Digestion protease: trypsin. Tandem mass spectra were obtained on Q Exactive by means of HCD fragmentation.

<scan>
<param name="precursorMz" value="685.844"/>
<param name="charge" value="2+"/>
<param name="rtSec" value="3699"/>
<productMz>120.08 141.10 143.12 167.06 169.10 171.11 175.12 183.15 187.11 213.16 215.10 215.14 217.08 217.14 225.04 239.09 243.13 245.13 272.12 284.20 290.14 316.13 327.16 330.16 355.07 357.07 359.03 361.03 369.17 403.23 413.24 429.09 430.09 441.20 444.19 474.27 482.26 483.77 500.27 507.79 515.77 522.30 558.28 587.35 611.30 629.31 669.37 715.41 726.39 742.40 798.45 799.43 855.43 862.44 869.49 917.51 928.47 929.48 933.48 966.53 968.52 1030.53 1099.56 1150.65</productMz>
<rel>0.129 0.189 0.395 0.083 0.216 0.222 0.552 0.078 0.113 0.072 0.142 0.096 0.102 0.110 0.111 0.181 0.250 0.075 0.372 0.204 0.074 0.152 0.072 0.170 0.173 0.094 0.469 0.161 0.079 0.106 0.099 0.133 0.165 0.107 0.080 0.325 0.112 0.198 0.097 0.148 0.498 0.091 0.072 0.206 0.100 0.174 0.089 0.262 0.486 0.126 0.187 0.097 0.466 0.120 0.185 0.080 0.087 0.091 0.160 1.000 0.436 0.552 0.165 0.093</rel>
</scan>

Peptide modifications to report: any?
Nope.

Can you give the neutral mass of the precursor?
1369.673 Da, obtained as 2 × (m/z − 1.00728).

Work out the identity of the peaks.
120.08 imm F, 175.12 y1, 272.12 b3, 522.30 y4, 669.37 y5, 726.39 y6, 855.43 y7, 968.52 y8, 1099.56 y9

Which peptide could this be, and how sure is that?
GDVMLEGFSLFR (confident)

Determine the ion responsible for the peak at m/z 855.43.
m/z 855.43, ion y7, the last 7 residues (EGFSLFR), charge 1+.